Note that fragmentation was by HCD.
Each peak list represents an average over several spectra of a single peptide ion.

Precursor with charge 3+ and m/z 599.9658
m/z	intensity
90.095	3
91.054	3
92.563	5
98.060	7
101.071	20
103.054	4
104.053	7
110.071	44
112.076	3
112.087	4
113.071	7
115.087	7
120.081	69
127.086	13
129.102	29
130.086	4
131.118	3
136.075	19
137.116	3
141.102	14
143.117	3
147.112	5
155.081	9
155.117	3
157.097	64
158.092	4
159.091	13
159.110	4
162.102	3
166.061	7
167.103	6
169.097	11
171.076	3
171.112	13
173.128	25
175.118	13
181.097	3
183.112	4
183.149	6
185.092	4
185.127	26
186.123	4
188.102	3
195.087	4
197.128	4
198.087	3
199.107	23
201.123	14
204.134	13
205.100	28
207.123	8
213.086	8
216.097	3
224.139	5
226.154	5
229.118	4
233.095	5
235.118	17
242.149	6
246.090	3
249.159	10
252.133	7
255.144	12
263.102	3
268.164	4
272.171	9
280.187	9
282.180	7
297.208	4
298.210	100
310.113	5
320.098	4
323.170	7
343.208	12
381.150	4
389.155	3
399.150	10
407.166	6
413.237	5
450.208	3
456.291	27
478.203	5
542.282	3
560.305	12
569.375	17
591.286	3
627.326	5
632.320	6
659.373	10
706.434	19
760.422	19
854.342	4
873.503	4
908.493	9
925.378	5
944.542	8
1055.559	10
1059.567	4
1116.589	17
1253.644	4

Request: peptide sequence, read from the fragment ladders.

The precursor, m/z 599.9658 with charge state 3+, has neutral mass 1796.876 Da.

y series, C-terminal end first, starting from the mass of water plus a proton (19.018):
y1 185.127: +166.109 = R(+10.01)
y2 298.210: +113.083 = L/I
y3 413.237: +115.027 = D
y4 560.305: +147.068 = F
y5 659.373: +99.068 = V
y6 760.422: +101.049 = T
y7 873.503: +113.081 = L/I
y8 944.542: +71.039 = A
y9 1059.567: +115.025 = D
y10 1116.589: +57.022 = G
y11 1253.644: +137.055 = H
From the final y ion to the whole peptide (MH+): 544.24 = an unread stretch

The b series is read from the N-terminus and starts from a proton (1.007):
b2 233.095: +232.088 = a gap that could be M + T
b 854.342: +621.247 = an unread stretch
b 925.378: +71.036 = A

Joining the ladders at b 233.095 and y 1253.644: 312.15 = an unread stretch

What the steps support is <gap 232.088><gap 312.15>HGDALTVFDLR[Label:13C(6)15N(4)]; they leave the rest open. Read L as L or I.

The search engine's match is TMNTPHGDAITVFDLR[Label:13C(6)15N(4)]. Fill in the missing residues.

232.088 = TM (calculated 232.088)
312.15 = NTP (calculated 312.143)
The peptide's calculated mass is 1796.875 Da.

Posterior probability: 99%
Assignments:
- y2, 298.210
- Imm-F, 120.081
- Imm-H, 110.071
- a2, 205.100
- y1, 185.127
- y6, 760.422
- y10, 1116.589
- y4, 560.305
- y5, 659.373
- y8, 944.542
- y3^2, 207.123
- Imm-M, 104.053
- internal PHGD, 407.166
- y11^2, 627.326
- internal PHGDA, 478.203
- internal HGD, 310.113
- y3, 413.237
- b2, 233.095
- b9, 925.378
- b8, 854.342
- y9, 1059.567
- internal HGDA, 381.150
- y7, 873.503
- y11, 1253.644
- internal NTPH, 450.208
- internal PHGDAI, 591.286